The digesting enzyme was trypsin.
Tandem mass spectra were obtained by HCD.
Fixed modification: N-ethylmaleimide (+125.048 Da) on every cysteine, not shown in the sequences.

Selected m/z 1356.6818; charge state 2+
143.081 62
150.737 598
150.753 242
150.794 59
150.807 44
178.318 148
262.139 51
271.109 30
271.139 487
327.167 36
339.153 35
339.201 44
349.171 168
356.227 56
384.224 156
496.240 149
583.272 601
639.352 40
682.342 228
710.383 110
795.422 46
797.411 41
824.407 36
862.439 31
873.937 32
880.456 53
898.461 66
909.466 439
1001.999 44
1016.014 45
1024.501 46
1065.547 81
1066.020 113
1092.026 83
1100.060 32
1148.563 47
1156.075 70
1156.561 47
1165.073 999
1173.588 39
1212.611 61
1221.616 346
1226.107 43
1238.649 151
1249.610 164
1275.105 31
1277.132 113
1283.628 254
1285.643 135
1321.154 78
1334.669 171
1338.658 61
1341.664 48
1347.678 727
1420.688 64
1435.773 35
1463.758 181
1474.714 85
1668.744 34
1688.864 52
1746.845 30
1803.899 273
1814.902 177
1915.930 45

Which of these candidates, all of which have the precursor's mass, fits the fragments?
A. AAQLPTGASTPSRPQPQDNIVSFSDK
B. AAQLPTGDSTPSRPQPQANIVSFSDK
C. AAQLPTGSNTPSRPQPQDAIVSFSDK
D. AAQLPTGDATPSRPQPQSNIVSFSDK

A, that is, AAQLPTGASTPSRPQPQDNIVSFSDK.

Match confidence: 99%
Ion assignments: 1165.07 [y22^2], 1347.68 [prec-H2O^2], 583.27 [y5], 271.14 [b3], 909.47 [y8], 1221.62 [y23^2], 1803.90 [b18], 1283.63 [b25^2], 682.34 [y6], 1463.76 [b15], 1814.90 [y16], 349.17 [y3], 1249.61 [y11], 384.22 [b4], 1238.65 [b13], 496.24 [y4], 1285.64 [y24^2], 1066.02 [y20^2], 1277.13 [y24-NH3^2], 710.38 [b8], 1474.71 [y13], 1065.55 [b21^2], 1321.15 [y25^2], 1156.08 [y22-H2O^2], 898.46 [b10], 143.08 [b2], 1212.61 [y23-H2O^2], 356.23 [a4], 880.46 [b10-H2O], 1688.86 [b17], 262.14 [y2], 1156.56 [y22-NH3^2], 1024.50 [y9], 795.42 [y7], 1016.01 [b20^2], 1915.93 [y17], 1002.00 [y18^2], 339.20 [internal QLP], 1226.11 [b24^2], 797.41 [b9], 639.35 [b7], 1173.59 [b23-H2O^2], 327.17 [internal PTGA], 1100.06 [b22-H2O^2], 1275.11 [b25-NH3^2]